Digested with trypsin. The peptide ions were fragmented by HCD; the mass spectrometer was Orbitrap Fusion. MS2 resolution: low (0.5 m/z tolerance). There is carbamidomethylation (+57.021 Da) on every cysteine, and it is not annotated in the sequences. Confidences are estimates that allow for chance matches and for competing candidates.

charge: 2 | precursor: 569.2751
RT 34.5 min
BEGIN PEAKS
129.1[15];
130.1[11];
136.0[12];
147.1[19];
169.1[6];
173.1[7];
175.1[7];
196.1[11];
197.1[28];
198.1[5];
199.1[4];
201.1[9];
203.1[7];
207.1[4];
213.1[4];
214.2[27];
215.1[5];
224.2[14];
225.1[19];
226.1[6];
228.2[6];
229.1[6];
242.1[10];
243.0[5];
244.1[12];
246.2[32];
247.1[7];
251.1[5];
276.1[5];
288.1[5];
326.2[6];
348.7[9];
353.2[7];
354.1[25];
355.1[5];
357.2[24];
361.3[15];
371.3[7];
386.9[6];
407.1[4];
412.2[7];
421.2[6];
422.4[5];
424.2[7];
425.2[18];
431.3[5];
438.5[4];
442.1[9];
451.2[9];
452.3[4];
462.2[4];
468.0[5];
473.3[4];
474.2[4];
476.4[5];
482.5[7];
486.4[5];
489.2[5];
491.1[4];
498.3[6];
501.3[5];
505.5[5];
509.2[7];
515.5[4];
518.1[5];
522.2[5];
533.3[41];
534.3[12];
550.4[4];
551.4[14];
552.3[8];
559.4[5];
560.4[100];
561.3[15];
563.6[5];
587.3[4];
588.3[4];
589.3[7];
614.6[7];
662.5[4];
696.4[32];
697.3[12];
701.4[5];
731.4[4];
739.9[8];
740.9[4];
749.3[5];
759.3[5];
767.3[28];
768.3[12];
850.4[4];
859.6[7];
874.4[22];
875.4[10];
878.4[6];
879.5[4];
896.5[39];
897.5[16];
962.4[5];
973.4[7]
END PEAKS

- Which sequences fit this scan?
  1. QLEAYGDDVK (firm)

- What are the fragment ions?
  y1-H2O 129.1
Imm-Y 136.0
y1 147.1
a2 214.2
b2-H2O 224.2
b2-NH3 225.1
y2-H2O 228.2
b2 242.1
y2 246.2
y6 2+ 348.7
b3-H2O 353.2
b3-NH3 354.1
b3-NH3 isotope 355.1
y3 361.3
b3 371.3
b4-H2O 424.2
b4-NH3 425.2
b4 442.1
y4 476.4
y5 533.3
y5 isotope 534.3
precursor-H2O 2+ 560.4
b5-H2O 587.3
b5-NH3 588.3
y6 696.4
y6 isotope 697.3
b7-H2O 759.3
y7 767.3
y7 isotope 768.3
b8-H2O 874.4
y8-H2O 878.4
y8 896.5
y8 isotope 897.5
b9-H2O 973.4

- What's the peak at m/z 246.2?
  For m/z 246.2, the assignment is y2: the last 2 residues (VK), charge 1+.

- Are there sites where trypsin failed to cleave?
  No missed cleavages.

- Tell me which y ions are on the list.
  y1, y2, y3, y4, y5, y6, y7 and y8.

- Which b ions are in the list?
  b2, b3 and b4.